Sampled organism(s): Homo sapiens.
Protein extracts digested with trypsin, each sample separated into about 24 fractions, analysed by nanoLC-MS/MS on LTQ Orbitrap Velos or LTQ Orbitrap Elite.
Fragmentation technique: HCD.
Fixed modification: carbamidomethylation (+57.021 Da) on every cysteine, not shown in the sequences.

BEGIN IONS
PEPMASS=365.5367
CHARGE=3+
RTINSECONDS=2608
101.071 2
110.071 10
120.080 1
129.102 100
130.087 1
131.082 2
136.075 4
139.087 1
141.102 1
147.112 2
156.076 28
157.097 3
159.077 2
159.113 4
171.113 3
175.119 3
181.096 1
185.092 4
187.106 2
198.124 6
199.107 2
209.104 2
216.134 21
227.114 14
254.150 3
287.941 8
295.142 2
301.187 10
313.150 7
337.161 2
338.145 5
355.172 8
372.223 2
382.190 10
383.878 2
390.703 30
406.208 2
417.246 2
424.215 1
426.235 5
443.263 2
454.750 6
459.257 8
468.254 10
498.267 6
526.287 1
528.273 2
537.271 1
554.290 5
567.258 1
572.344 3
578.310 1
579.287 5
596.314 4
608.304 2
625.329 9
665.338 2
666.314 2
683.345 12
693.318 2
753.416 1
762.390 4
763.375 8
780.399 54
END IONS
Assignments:
156.08: y1
227.11: y2
355.17: y3
468.25: y4
596.31: y5
683.35: y6
780.40: y7
390.70: y7(2+)
454.75: y8(2+)
498.27: y9(2+)
187.11: b2
209.10: y2-H2O
337.16: y3-H2O
338.15: y3-NH3
579.29: y5-NH3
665.34: y6-H2O
666.31: y6-NH3
762.39: y7-H2O
763.38: y7-NH3
382.19: y7-NH3(2+)
426.24: b8-NH3(2+)
159.11: a2
157.10: internal PS-CO
185.09: internal PS
198.12: internal SK-H2O
216.13: internal SK
295.14: internal PSQ-H2O
313.15: internal PSQ
554.29: internal PSQLQ
625.33: internal PSQLQA
101.07: immonium Q
110.07: immonium H
Candidate peptides:
- VSKPSQLQAH (secure, 99%)
Mass error: +0.2 ppm; Intensity explained: 62%; Bonds covered: 9 of 9; Measured neutral mass: 1093.588 Da; Residues the ladder does not order: none